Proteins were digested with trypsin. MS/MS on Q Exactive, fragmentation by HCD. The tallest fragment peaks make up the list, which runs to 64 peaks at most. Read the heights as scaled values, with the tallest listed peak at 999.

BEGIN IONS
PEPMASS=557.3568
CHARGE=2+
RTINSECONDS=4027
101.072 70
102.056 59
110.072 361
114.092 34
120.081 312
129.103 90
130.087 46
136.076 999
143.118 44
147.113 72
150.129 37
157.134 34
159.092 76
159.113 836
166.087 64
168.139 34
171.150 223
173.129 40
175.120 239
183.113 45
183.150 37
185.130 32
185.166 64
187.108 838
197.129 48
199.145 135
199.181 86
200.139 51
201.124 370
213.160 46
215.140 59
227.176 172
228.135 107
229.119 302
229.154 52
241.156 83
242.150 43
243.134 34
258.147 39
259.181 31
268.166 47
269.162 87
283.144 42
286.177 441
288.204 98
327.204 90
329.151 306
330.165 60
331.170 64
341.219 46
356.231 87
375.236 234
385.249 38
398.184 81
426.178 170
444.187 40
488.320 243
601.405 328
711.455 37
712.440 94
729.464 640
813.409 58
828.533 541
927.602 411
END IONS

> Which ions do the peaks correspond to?
101.072 = Q immonium, 159.113 = a2+, 171.150 = internal VV-CO, 173.129 = internal LS-CO, 175.120 = y1+, 183.113 = internal LS-H2O, 187.108 = b2+, 199.145 = internal VV, 199.181 = internal LL-CO, 200.139 = internal VQ-CO, 201.124 = internal LS, 227.176 = internal LL, 228.135 = internal VQ, 242.150 = internal QL, 268.166 = b3-H2O+, 286.177 = b3+, 288.204 = y2+, 327.204 = internal VVQ, 341.219 = internal VQL, 356.231 = y6-H2O++, 375.236 = y3+, 385.249 = b4+, 488.320 = y4+, 601.405 = y5+, 711.455 = y6-H2O+, 712.440 = y6-NH3+, 729.464 = y6+, 828.533 = y7+, 927.602 = y8+

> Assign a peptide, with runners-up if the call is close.
* SVVVQLLSIR | 0.99

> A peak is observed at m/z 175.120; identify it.
The annotation at m/z 175.120 is y1+, which stands for the last residue (R), charge 1+.